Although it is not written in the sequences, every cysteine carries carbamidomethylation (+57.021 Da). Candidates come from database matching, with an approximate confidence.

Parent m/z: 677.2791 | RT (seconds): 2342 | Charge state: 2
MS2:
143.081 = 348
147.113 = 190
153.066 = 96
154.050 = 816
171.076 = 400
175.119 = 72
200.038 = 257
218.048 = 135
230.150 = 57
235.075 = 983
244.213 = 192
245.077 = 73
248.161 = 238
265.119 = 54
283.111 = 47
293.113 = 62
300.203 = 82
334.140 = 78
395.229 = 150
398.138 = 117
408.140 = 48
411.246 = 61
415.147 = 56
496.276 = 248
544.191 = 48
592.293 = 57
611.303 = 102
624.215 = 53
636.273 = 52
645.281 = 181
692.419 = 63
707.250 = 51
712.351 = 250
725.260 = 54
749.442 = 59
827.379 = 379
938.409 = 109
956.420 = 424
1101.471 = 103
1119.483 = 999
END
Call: SM(ox)YEDTDTFTK - very strong
Mods: oxidation on M2
Chemical formula: C57H84N12O24S
Monoisotopic mass: 1352.5442 Da
Matched intensity: 67%
Backbone bonds with an ion: 9 of 10
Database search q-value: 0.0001
Source protein: Clathrin-adaptor medium chain, putative (EHI_099240, A0A8U0WPK8)
Residues: 371-381
Fragment annotation: y1 at 147.113, b2-CH4SO at 171.076, y2-H2O at 230.150, b2 at 235.075, internal ED at 245.077, y2 at 248.161, internal YE-CO at 265.119, internal YE at 293.113, b3-CH4SO at 334.140, y3 at 395.229, b3 at 398.138, internal YED at 408.140, y4 at 496.276, y5 at 611.303, precursor-CH4SO++ at 645.281, y6 at 712.351, y7 at 827.379, y8-H2O at 938.409, y8 at 956.420, y9-H2O at 1101.471, y9 at 1119.483

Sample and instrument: Sample from Entamoeba histolytica HM-1:IMSS. The protease used was trypsin. The mass spectrometer was Orbitrap Fusion Lumos.